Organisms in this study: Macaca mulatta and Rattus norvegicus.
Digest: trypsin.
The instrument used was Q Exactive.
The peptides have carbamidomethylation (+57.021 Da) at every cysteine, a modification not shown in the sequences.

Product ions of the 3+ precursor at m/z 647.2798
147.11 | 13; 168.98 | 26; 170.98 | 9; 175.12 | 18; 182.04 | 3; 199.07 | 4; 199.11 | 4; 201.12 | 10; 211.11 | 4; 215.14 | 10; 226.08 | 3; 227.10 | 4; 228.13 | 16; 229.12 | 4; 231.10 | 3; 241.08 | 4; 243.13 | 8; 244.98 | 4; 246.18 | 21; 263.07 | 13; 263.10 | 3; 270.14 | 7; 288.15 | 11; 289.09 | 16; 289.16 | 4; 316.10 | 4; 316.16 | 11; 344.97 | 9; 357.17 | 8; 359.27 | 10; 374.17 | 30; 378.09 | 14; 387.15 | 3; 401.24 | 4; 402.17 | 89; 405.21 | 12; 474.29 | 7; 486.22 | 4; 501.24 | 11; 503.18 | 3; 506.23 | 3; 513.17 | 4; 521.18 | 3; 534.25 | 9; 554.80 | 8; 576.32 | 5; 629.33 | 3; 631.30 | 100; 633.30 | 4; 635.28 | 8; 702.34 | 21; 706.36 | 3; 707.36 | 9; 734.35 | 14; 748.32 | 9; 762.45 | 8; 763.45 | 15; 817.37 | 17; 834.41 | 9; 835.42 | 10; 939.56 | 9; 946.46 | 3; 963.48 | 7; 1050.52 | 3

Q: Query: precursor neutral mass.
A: First m/z − 1.00728, then × 3: 1938.818 Da.

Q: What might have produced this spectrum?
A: VQEEFDIDM[+15.9949]DAPETER (99%)

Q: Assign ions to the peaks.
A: y1 (175.12); b2-NH3 (211.11); b2 (228.13); y5^2 (316.16); b3 (357.17); int. DM[+15.9949]D (378.09); int. QEE (387.15); y3 (405.21); b4 (486.22); int. EEFD (521.18); y4 (534.25); y5 (631.30); y6 (702.34); b6 (748.32); y7 (817.37)

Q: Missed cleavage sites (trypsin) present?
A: None.

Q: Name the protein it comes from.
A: Calmodulin regulator protein PCP4 (Pcp4, P63055, Rattus norvegicus), residues 26 to 41; number of other genes with the same peptide: 2.